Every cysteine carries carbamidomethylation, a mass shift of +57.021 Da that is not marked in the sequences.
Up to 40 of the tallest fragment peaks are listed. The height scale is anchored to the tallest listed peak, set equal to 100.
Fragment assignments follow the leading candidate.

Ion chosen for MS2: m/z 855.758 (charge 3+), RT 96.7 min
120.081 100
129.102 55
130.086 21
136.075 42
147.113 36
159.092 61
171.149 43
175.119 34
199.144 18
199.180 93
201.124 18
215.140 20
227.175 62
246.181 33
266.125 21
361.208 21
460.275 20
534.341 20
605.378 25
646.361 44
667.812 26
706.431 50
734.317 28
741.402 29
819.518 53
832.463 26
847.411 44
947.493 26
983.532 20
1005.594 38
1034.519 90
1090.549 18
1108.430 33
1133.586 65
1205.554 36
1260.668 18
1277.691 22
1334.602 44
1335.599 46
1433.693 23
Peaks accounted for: 147.113 -> y1 +K; 246.181 -> y2 +V; 361.208 -> y3 +D; 460.275 -> y4 +V; 646.361 -> y5 +W; 832.463 -> y7 +SV; 947.493 -> y8 +D; 1034.519 -> y9 +S; 1133.586 -> y10 +V; 227.175 -> b2 +IL; 1090.549 -> b9; 129.102 -> y1-H2O; 130.086 -> y1-NH3; 199.180 -> a2; 171.149 -> internal VV-CO; 199.144 -> internal VV; 136.075 -> imm. Y; 159.092 -> imm. W
Top hit: ILAYYHTNNNEVVSDSVWVDVK
Confidence: 99%
PTMs: none
Molecular formula: C116H173N29O37
Calculated monoisotopic mass: 2564.2547 Da
Bonds covered: 11 of 21
Source protein: Complement component c3-1 (C3, F8R8R0)
Taxon: Dicentrarchus labrax
Precursor neutral mass: 2564.252 Da

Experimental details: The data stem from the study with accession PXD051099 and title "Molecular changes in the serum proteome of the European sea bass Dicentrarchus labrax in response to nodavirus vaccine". Origin (species): Dicentrarchus labrax. Sample details: material: blood serum. Digested with trypsin. Mass spectrometer: Orbitrap Exploris 480.